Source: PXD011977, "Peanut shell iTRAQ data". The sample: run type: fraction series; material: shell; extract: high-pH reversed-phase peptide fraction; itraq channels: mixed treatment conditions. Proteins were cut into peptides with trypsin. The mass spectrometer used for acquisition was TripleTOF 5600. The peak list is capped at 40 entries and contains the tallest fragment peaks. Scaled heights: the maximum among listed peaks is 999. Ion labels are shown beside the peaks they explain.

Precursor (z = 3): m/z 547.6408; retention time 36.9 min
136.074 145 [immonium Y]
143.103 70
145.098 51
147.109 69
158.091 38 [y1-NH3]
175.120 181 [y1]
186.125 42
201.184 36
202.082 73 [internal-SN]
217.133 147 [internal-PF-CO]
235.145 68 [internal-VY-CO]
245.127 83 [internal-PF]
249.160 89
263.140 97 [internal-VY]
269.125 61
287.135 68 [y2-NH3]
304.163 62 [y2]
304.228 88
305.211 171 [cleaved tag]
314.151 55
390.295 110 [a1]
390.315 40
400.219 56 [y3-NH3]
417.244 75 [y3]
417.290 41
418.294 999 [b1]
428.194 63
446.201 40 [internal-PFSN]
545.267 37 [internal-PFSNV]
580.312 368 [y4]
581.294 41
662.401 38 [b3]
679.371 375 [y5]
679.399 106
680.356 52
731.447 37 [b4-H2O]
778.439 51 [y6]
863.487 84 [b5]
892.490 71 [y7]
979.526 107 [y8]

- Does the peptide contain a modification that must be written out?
  Yes, the peptide is modified: an iTRAQ 8-plex tag on the N-terminus.

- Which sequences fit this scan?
  1) [+304.2054]-IPFSNVVYIER (confidence 99%)